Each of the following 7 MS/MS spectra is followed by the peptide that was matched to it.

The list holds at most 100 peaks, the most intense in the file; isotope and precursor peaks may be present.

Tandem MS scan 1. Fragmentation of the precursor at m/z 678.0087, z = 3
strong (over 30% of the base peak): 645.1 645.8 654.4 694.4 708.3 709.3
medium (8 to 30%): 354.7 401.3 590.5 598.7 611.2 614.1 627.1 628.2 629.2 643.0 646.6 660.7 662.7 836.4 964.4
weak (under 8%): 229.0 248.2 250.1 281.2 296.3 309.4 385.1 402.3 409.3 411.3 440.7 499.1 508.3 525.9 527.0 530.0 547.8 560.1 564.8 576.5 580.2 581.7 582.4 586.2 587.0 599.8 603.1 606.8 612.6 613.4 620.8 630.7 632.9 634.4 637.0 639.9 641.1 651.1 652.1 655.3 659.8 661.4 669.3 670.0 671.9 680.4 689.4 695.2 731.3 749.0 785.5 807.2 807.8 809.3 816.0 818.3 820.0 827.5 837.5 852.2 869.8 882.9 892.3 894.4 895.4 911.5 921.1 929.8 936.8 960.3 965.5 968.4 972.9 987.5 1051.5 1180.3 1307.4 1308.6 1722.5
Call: QNHHQPPTQQQPPLPER
How sure: 99%
Measured neutral mass: 2031.004 Da
Matched peaks:
354.7: y6++
401.3: y3
402.3: y3 isotope
499.1: b4-H2O
598.7: b10++
611.2: y5
614.1: b16-H2O+++
627.1: b5-H2O
645.1: b5
645.8: y11++
662.7: b11++
694.4: y12++
708.3: y6
709.3: y6 isotope
836.4: y7
837.5: y7 isotope
895.4: y15++
964.4: y8
965.5: y8 isotope

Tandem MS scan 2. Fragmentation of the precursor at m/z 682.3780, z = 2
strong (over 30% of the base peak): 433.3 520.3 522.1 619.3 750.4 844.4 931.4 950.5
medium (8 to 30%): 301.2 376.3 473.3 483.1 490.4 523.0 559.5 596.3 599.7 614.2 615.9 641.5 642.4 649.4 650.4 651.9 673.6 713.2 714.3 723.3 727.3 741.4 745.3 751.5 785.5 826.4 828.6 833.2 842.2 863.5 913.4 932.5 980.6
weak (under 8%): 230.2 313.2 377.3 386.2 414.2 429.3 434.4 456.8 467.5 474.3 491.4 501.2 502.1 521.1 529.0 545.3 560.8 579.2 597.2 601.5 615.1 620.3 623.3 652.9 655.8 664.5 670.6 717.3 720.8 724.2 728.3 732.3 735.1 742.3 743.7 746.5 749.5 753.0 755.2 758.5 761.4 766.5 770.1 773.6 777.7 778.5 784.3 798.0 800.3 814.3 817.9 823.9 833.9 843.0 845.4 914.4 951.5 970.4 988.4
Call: DQGLSIMVSGK(+229.16)
How sure: 99%
Measured neutral mass: 1362.741 Da
Matched peaks:
301.2: b3
376.3: y1
377.3: y1 isotope
386.2: a4
414.2: b4
433.3: y2
434.4: y2 isotope
483.1: b5-H2O
501.2: b5
520.3: y3
596.3: b6-H2O
614.2: b6
615.1: b6 isotope
619.3: y4
620.3: y4 isotope
673.6: parent-H2O++
727.3: b7-H2O
745.3: b7
746.5: b7 isotope
750.4: y5
751.5: y5 isotope
826.4: b8-H2O
844.4: b8
863.5: y6
913.4: b9-H2O
931.4: b9
932.5: b9 isotope
950.5: y7
951.5: y7 isotope
970.4: b10-H2O
988.4: b10

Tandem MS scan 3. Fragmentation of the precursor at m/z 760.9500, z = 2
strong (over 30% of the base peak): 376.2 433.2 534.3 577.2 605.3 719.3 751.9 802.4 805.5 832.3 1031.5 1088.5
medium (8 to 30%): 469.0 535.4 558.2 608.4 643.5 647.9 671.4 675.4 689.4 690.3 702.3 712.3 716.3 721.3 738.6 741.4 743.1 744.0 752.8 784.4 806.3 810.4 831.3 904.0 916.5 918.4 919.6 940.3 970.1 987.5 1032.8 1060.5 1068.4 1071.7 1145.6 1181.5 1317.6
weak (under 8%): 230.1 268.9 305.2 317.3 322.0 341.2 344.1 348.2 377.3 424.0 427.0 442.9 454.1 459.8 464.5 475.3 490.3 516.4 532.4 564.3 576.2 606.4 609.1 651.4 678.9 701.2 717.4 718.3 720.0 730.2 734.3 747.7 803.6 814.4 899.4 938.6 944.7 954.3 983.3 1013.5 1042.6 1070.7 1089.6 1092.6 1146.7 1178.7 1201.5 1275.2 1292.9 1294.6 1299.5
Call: SFLLDLLNATGK(+229.16)
How sure: 99%
Measured neutral mass: 1519.885 Da
Matched peaks:
348.2: b3
376.2: y1
377.3: y1 isotope
433.2: y2
534.3: y3
535.4: y3 isotope
558.2: b5-H2O
576.2: b5
605.3: y4
606.4: y4 isotope
689.4: b6
702.3: y5-NH3
719.3: y5
751.9: parent-H2O++
784.4: b7-H2O
802.4: b7
814.4: y6-H2O
832.3: y6
899.4: b8-NH3
916.5: b8
987.5: b9
1042.6: y8-H2O
1060.5: y8
1088.5: b10
1089.6: b10 isotope
1145.6: b11
1146.7: b11 isotope

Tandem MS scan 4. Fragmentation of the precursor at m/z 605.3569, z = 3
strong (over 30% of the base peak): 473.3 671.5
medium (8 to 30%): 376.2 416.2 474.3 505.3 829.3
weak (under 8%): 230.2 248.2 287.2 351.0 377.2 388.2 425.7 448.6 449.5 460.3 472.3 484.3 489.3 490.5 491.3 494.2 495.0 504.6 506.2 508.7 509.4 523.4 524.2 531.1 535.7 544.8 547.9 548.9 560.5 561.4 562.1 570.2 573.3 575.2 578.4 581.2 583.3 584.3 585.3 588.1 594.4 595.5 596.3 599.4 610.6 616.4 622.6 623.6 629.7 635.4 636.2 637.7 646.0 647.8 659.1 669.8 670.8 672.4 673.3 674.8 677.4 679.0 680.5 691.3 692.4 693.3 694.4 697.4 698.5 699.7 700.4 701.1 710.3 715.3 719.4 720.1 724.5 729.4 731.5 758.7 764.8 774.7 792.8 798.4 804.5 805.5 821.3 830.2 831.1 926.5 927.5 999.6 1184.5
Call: (+229.16)-GEPAIYRPLDPK(+229.16)
How sure: 99%
Measured neutral mass: 1813.049 Da
Matched peaks:
376.2: y1
377.2: y1 isotope
388.2: a2
416.2: b2
473.3: y2
474.3: y2 isotope
584.3: b4
671.5: b10++
697.4: b5
698.5: b5 isotope
798.4: y5
999.6: b7-NH3

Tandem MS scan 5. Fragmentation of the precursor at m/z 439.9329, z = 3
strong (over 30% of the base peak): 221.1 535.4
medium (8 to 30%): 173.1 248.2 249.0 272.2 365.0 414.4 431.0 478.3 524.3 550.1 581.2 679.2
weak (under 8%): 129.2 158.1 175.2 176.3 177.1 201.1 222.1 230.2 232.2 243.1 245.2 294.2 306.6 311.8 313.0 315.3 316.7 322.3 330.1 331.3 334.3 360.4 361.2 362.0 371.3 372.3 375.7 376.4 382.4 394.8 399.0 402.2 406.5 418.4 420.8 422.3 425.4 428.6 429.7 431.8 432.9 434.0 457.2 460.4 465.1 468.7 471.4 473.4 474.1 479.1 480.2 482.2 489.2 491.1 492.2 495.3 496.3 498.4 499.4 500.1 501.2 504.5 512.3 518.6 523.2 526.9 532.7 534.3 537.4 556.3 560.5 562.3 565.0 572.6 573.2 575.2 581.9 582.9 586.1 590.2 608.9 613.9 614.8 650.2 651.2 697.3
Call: TFNQVVK(+229.16)PR
How sure: 99%
Measured neutral mass: 1316.777 Da
Matched peaks:
175.2: y1
221.1: a2
249.0: b2
272.2: y2
365.0: y4++
414.4: y5++
478.3: y6++
524.3: b7++
535.4: y7++
590.2: b5

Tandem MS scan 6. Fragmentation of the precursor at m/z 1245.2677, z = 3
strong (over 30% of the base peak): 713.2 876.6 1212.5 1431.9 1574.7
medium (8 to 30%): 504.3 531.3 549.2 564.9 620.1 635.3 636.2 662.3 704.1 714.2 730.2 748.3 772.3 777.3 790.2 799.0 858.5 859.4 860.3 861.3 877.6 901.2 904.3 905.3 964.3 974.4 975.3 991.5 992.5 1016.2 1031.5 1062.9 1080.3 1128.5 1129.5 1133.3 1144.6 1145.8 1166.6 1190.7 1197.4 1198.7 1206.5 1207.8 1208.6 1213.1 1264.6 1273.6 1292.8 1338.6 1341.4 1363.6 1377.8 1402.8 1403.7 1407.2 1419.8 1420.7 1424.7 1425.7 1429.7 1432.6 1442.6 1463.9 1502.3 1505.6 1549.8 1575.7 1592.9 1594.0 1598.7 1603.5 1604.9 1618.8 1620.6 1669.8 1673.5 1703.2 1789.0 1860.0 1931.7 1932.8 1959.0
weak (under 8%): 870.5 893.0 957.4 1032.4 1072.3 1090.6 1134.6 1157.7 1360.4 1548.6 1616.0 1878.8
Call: (+229.16)-VTGNEMLGLEEGDLEDDFDPAQHDQLMQK(+229.16) isolated at M+1
How sure: 95%
Measured neutral mass: 3732.781 Da (M+1 peak)
Matched peaks:
504.3: y2
564.9: y7++
635.3: y3
636.2: y3 isotope
713.2: y10++
748.3: y4
859.4: y5-NH3
860.3: y5-NH3 isotope
861.3: b6
876.6: y5
877.6: y5 isotope
974.4: b7
991.5: y6
992.5: y6 isotope
1031.5: b8
1032.4: b8 isotope
1080.3: y16++
1128.5: y7
1129.5: y7 isotope
1144.6: b9
1157.7: y18-NH3++
1273.6: b10
1402.8: b11
1403.7: b11 isotope
1424.7: y10
1425.7: y10 isotope
1502.3: y24++
1549.8: b26++
1574.7: b13
1575.7: b13 isotope
1669.8: y12-NH3 or b14-H2O
1703.2: y28++

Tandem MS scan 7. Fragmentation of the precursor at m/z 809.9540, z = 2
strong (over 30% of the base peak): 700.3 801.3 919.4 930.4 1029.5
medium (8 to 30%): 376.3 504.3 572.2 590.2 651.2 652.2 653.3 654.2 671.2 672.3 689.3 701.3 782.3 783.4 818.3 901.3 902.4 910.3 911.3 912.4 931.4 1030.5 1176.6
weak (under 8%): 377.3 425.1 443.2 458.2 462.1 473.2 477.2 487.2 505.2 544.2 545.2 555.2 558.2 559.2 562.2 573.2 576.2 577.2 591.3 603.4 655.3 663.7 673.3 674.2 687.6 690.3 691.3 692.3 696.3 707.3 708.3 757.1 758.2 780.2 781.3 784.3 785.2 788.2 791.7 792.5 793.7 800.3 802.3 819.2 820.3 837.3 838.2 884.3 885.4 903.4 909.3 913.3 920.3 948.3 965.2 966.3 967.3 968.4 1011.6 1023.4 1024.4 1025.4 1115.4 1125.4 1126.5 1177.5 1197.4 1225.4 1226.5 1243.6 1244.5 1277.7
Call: NINTFVETPVQK(+229.16)
How sure: 99%
Measured neutral mass: 1617.893 Da
Matched peaks:
376.3: y1
377.3: y1 isotope
425.1: b4-H2O
443.2: b4
487.2: y2-NH3
504.3: y2
505.2: y2 isotope
562.2: a5
572.2: b5-H2O
590.2: b5
591.3: b5 isotope
603.4: y3
671.2: b6-H2O
672.3: b6-NH3
673.3: b6-NH3 isotope
689.3: b6
690.3: b6 isotope
700.3: y4
701.3: y4 isotope
783.4: y5-H2O
800.3: b7-H2O
818.3: b7
819.2: b7 isotope
901.3: b8-H2O
902.4: b8-NH3
903.4: b8-NH3 isotope
919.4: b8
920.3: b8 isotope
930.4: y6
931.4: y6 isotope
1011.6: y7-H2O
1029.5: y7
1030.5: y7 isotope
1115.4: b10
1176.6: y8
1177.5: y8 isotope
1243.6: b11
1244.5: b11 isotope
1277.7: y9

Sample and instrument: Organism(s): Homo sapiens. The study maps the proximity interactomes of the five C9orf72 dipeptide repeat proteins (polyGA, polyGR, polyPR, polyPA, polyGP; 125 repeats) fused to BioID2 and overexpressed in HEK293T cells, compared with BioID2 alone. Biotinylated proteins were pulled down with streptavidin and quantified in triplicate by TMT multiplexing, and the polyGA–VCP interaction was followed up. Conditions of this sample: strain: HEK293T; material: cells; extract: streptavidin pull-down of biotinylated proteins; mixed conditions: BioID2 alone, BioID2-polyGP, -polyGA, -polyPA, -polyGR, -polyPR, pools. The proteins underwent trypsin digestion. Acquired on Orbitrap Fusion Lumos with CID. Fragment m/z values are accurate only to about 0.5.